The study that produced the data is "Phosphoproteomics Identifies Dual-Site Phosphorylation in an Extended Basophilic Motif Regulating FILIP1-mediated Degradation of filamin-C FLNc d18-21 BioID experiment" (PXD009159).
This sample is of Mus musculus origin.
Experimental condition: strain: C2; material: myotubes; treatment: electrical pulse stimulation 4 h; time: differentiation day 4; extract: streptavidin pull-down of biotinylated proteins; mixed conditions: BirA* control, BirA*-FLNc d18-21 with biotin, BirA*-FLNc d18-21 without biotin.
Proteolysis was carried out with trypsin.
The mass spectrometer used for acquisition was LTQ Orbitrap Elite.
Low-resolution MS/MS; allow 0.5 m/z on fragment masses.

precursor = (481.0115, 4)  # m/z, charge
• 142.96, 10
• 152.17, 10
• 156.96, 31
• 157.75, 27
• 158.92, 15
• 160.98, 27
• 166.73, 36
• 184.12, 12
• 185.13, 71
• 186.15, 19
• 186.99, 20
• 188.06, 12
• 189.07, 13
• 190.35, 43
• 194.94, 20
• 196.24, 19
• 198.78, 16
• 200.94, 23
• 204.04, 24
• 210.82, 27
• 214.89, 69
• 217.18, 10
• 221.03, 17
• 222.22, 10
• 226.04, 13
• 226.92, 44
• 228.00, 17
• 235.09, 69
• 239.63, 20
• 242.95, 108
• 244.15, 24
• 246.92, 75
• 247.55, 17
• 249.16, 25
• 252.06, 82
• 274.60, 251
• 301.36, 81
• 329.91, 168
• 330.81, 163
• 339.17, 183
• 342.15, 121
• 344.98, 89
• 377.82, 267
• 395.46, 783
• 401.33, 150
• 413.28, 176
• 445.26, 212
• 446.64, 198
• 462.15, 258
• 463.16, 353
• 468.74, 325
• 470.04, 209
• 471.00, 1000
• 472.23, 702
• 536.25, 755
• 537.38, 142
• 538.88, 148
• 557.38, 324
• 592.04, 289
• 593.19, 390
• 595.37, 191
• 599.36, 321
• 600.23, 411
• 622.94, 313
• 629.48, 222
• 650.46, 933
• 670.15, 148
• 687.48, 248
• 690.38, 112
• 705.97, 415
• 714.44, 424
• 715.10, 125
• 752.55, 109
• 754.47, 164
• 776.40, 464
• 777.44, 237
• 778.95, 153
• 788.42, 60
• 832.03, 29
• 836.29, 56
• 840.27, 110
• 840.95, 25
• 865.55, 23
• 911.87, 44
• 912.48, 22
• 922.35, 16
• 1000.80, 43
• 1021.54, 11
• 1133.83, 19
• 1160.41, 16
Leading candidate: HNLEQDLVR[Label:13C(6)15N(4)]EELNK[Label:13C(6)15N(2)]R[Label:13C(6)15N(4)]
Posterior probability: 0.99
Formula: C61[13C]18H133N17[15N]10O27 | Precursor error: -0.1 ppm | Cleavages seen: 10 of 14 | From protein: Serine/threonine-protein kinase TAO1 (Taok1, Q5F2E8) | Location: 627-641 | Species: Mus musculus | Order not fixed by the main ion series: V8-E10, L12-K14
What each peak is: y1 at 185.13, y4^2+ at 274.60, y5^2+ at 339.17, y8^2+ at 536.25, y9^2+ at 593.19, y10^2+ at 650.46, y11^2+ at 714.44, y12^2+ at 778.95, y13^3+ at 557.38, y14^3+ at 595.37, b2 at 252.06, b10^2+ at 622.94, b11^2+ at 687.48, y6-18 at 788.42, b2-17 at 235.09